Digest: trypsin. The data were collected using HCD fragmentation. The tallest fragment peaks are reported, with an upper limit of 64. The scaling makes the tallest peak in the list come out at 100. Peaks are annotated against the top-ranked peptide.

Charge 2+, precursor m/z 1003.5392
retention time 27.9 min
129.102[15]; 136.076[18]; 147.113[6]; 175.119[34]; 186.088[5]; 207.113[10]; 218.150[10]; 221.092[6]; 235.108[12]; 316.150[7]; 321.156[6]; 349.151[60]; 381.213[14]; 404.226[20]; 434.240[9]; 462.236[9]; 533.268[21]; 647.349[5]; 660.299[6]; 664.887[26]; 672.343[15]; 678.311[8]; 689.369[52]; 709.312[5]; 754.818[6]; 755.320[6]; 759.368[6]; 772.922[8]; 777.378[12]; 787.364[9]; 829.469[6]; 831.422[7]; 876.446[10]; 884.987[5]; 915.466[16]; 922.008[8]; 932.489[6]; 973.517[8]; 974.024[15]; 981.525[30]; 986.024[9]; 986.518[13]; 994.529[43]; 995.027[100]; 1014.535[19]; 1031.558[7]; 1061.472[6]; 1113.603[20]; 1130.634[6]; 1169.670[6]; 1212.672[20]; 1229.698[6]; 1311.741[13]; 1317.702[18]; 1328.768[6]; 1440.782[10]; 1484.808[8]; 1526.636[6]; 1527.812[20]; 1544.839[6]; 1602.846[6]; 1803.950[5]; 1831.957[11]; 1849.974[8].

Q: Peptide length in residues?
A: Residue count: 17.

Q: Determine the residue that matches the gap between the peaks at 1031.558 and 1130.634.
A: The match is valine (V): gap 99.076, residue mass 99.068.

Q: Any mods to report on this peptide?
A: No, there is none to report.

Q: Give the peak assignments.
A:
136.076,imm. Y
175.119,y1
186.088,GQ internal
221.092,b2
316.150,SEV internal
321.156,a3
349.151,b3
404.226,y3
434.240,a4
462.236,b4
533.268,y4
660.299,b6-H2O
664.887,y11++
672.343,y5-NH3
678.311,b6
689.369,y5
759.368,b7-H2O
772.922,y13++
777.378,b7
787.364,y6-NH3
829.469,y14++
876.446,b8
884.987,y15-NH3++
915.466,y7-NH3
922.008,y16++
932.489,y7
994.529,precursor-H2O++
995.027,precursor-NH3++
1014.535,y8-NH3
1031.558,y8
1113.603,y9-NH3
1130.634,y9
1212.672,y10-NH3
1229.698,y10
1311.741,y11-NH3
1317.702,b12
1328.768,y11
1440.782,y12-NH3
1527.812,y13-NH3
1544.839,y13
1602.846,b14
1831.957,b16

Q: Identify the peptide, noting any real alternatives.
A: {"YGQISEVVVVKDRETQR": 0.99}

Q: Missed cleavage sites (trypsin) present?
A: No cut occurred after K11 and R13, so the count is 2.